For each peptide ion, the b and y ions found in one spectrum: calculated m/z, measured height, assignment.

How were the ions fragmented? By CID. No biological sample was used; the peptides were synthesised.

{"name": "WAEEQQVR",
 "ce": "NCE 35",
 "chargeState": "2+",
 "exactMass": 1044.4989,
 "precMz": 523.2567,
 "peakList": {"175.1190": [14, "y1"], "258.1237": [28, "b2"], "265.6559": [1, "y4^2"], "274.1874": [15, "y2"], "330.1772": [1, "y5^2"], "387.1663": [15, "b3"], "394.6985": [3, "y6^2"], "402.2459": [22, "y3"], "430.2170": [2, "y7^2"], "516.2089": [10, "b4"], "530.3045": [24, "y4"], "644.2675": [5, "b5"], "659.3471": [35, "y5"], "772.3260": [5, "b6"], "788.3897": [100, "y6"], "859.4268": [21, "y7"], "871.3945": [10, "b7"]}}

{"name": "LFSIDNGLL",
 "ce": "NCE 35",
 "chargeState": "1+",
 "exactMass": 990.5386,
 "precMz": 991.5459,
 "peakList": {"348.1918": [2, "b3"], "416.2504": [3, "y4"], "461.2758": [1, "b4"], "531.2773": [76, "y5"], "576.3028": [10, "b5"], "644.3614": [85, "y6"], "690.3457": [12, "b6"], "731.3934": [100, "y7"], "747.3672": [21, "b7"], "860.4512": [74, "b8"], "878.4618": [29, "y8"]}}

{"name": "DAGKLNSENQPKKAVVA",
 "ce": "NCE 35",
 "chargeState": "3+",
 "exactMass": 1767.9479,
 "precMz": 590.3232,
 "peakList": {"187.0713": [5, "b2"], "189.1234": [7, "y2"], "243.1396": [4, "b5^2"], "244.0928": [3, "b3"], "244.1656": [3, "y5^2"], "288.1918": [1, "y3"], "300.1610": [1, "b6^2"], "308.2130": [1, "y6^2"], "343.6770": [1, "b7^2"], "356.7394": [7, "y7^2"], "359.2289": [1, "y4"], "372.1878": [7, "b4"], "408.1983": [2, "b8^2"], "420.7687": [1, "y8^2"], "465.2198": [12, "b9^2"], "477.7902": [29, "y9^2"], "485.2718": [13, "b5"], "487.3239": [4, "y5"], "529.2491": [18, "b10^2"], "542.3115": [3, "y10^2"], "577.7755": [3, "b11^2"], "585.8275": [1, "y11^2"], "599.3148": [8, "b6"], "615.4188": [1, "y6"], "641.8229": [1, "b12^2"], "642.8489": [28, "y12^2"], "686.3468": [6, "b7"], "699.3910": [100, "y13^2"], "705.8704": [7, "b13^2"], "712.4716": [25, "y7"], "741.3890": [12, "b14^2"], "763.4385": [3, "y14^2"], "790.9232": [81, "b15^2"], "791.9492": [38, "y15^2"], "815.3893": [19, "b8"], "827.4678": [1, "y16^2"], "840.4574": [8, "b16^2"], "840.5302": [8, "y8"], "929.4323": [6, "b9"], "954.5731": [2, "y9"], "1057.4908": [5, "b10"], "1083.6157": [1, "y10"], "1170.6477": [1, "y11"], "1282.6385": [1, "b12"], "1284.6907": [1, "y12"], "1397.7747": [1, "y13"], "1410.7335": [1, "b13"]}}

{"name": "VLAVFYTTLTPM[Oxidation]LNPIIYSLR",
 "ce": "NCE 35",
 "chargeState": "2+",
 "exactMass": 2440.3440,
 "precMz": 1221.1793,
 "peakList": {"375.2350": [1, "y3"], "530.3337": [2, "b5"], "538.2984": [8, "y4"], "651.3824": [2, "y5"], "693.3970": [3, "b6"], "764.4665": [2, "y6"], "794.4447": [1, "b7"], "824.4606": [2, "y14^2"], "861.5193": [11, "y7"], "895.4924": [1, "b8"], "956.5161": [2, "y16^2"], "975.5622": [10, "y8"], "1008.5764": [11, "b9"], "1079.5845": [1, "y18^2"], "1088.6462": [4, "y9"], "1109.6241": [30, "b10"], "1171.6450": [3, "y20^2"], "1206.6769": [2, "b11"], "1235.6816": [1, "y10"], "1332.7344": [100, "y11"], "1433.7821": [29, "y12"], "1466.7964": [3, "b13"], "1546.8662": [8, "y13"], "1580.8392": [9, "b14"], "1647.9138": [6, "y14"], "1748.9615": [5, "y15"], "1790.9761": [3, "b16"], "1904.0602": [6, "b17"], "1912.0249": [1, "y16"]}}

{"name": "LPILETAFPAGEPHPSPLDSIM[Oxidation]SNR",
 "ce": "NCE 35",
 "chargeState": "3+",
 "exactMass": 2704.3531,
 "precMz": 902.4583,
 "peakList": {"289.1619": [1, "y2"], "324.2282": [7, "b3"], "362.1763": [1, "y6^2"], "376.1939": [1, "y3"], "437.3122": [5, "b4"], "476.2318": [1, "y8^2"], "523.2293": [2, "y4"], "566.3548": [11, "b5"], "568.2742": [1, "y10^2"], "616.8006": [6, "y11^2"], "636.3134": [1, "y5"], "667.4025": [8, "b6"], "685.3301": [3, "y12^2"], "723.3454": [17, "y6"], "733.8564": [49, "y13^2"], "737.3904": [14, "b14^2"], "738.4396": [13, "b7"], "798.3777": [5, "y14^2"], "826.8885": [9, "y15^2"], "829.4329": [6, "b16^2"], "838.3723": [16, "y7"], "862.4070": [11, "y16^2"], "877.9592": [2, "b17^2"], "885.5081": [29, "b8"], "910.9334": [28, "y17^2"], "934.5013": [2, "b18^2"], "951.4564": [2, "y8"], "982.5608": [2, "b9"], "984.4677": [100, "y18^2"], "992.0148": [5, "b19^2"], "1019.9862": [48, "y19^2"], "1035.5308": [2, "b20^2"], "1048.5092": [9, "y9"], "1053.5979": [3, "b10"], "1070.5100": [76, "y20^2"], "1110.6194": [5, "b11"], "1135.0314": [62, "y21^2"], "1135.5413": [62, "y10"], "1165.5905": [2, "b22^2"], "1191.5734": [48, "y22^2"], "1232.5940": [33, "y11"], "1239.6620": [15, "b12"], "1248.1154": [24, "y23^2"], "1296.6417": [1, "y24^2"], "1336.7147": [1, "b13"], "1369.6528": [1, "y12"], "1466.7057": [6, "y13"], "1473.7737": [1, "b14"], "1570.8264": [1, "b15"], "1595.7483": [1, "y14"], "1652.7697": [1, "y15"], "1657.8584": [1, "b16"], "1723.8068": [1, "y16"], "1820.8596": [1, "y17"]}}